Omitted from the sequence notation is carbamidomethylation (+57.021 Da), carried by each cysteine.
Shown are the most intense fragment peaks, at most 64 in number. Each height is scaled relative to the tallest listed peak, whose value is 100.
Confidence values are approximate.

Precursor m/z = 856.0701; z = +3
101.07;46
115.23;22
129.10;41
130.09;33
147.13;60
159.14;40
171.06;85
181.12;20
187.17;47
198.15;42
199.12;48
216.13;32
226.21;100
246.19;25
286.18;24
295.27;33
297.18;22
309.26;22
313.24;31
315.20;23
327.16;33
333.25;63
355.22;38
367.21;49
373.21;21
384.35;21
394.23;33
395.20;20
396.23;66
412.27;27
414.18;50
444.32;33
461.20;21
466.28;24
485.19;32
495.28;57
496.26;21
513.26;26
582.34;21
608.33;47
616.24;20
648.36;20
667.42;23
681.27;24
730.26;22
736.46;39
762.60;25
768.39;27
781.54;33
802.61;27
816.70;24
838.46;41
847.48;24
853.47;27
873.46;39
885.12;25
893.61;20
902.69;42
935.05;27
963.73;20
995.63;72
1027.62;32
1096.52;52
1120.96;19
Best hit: TPQSVSVVTNEEM(+15.99)QM(+15.99)HQFQSVK
Chance of being right: 99%
Mods: oxidation on M13 and oxidation on M15; Theoretical neutral mass: 2565.1839 Da; Explained intensity: 45%; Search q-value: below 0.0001; Precursor neutral mass: 2565.188 Da; Order not fixed by the main ion series: T1-P2, S6-V8, T9-E12, M13-M15
Assigned peaks: {"129.10": "y1-H2O+", "147.13": "y1+", "171.06": "a2+", "181.12": "b2-H2O+", "199.12": "b2+", "246.19": "y2+", "309.26": "b3-H2O+", "315.20": "y3-H2O+", "327.16": "b3+", "333.25": "y3+", "396.23": "b4-H2O+", "414.18": "b4+", "461.20": "y4+", "495.28": "b5-H2O+", "513.26": "b5+", "582.34": "b6-H2O+", "608.33": "y5+", "648.36": "y10++", "681.27": "b7-H2O+", "736.46": "y6+", "768.39": "y12-H2O++", "838.46": "b15-H2O++", "847.48": "b15++", "873.46": "y7+", "885.12": "y14++", "1027.62": "y17++", "1120.96": "y19++"}

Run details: Source organism: Salmonella phage SPN3US. Experimental condition: material: cells; medium: M9CA medium with glucose. Cleaved with trypsin. Instrument used: Orbitrap Fusion Lumos. Fragment tolerance: 0.5 m/z.